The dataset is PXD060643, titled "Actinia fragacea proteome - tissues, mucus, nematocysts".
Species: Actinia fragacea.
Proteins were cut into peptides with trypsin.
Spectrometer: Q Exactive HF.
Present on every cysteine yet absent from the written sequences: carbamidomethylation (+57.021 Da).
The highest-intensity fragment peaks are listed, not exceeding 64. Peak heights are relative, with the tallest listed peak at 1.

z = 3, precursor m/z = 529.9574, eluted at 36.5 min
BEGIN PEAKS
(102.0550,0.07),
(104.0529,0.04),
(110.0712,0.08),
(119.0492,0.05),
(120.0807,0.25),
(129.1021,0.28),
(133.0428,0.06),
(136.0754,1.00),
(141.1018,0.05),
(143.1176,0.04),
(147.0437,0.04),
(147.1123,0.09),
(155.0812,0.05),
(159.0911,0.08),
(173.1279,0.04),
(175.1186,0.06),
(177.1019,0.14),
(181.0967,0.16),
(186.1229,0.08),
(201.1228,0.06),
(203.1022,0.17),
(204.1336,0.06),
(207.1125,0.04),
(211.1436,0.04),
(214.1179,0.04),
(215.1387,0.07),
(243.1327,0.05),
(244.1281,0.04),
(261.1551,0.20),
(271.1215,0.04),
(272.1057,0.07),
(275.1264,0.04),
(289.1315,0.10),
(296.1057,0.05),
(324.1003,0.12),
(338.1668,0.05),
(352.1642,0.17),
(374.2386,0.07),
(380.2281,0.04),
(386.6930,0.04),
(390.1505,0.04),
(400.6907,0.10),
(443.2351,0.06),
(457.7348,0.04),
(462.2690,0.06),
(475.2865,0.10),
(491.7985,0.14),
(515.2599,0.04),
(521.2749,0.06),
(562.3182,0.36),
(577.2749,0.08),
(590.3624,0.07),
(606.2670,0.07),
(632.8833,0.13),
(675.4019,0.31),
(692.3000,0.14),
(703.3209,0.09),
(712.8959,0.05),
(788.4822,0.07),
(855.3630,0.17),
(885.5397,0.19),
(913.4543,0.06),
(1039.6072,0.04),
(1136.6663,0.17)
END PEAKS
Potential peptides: {"YCKPGPPLISTIGGK": "99%"}
Mods: only the fixed ones
Calculated monoisotopic mass: 1586.8490 Da
Mass error: +0.8 ppm
Share of listed intensity explained: 68%
Cleavages seen: 14 of 14
Precursor neutral mass: 1586.850 Da
Order taken from the database: none
Peak annotations: y1+ at 147.1123, y2+ at 204.1336, y3+ at 261.1551, y4+ at 374.2386, y5+ at 475.2865, y6+ at 562.3182, y7+ at 675.4019, y8+ at 788.4822, y9+ at 885.5397, y10++ at 491.7985, y11+ at 1039.6072, y12+ at 1136.6663, y13++ at 632.8833, y14++ at 712.8959, b2+ at 324.1003, b4++ at 275.1264, b5+ at 606.2670, b6+ at 703.3209, b6++ at 352.1642, b7++ at 400.6907, b8+ at 913.4543, y1-H2O+ at 129.1021, y2-H2O+ at 186.1229, y3-NH3+ at 244.1281, a2+ at 296.1057, internal-PG at 155.0812, internal-IS-CO at 173.1279, internal-IS at 201.1228, internal-PL at 211.1436, internal-TI at 215.1387, internal-CK at 289.1315, internal-KPGP at 380.2281, internal-PGPPL at 462.2690, imm. C(cam) at 133.0428, imm. Y at 136.0754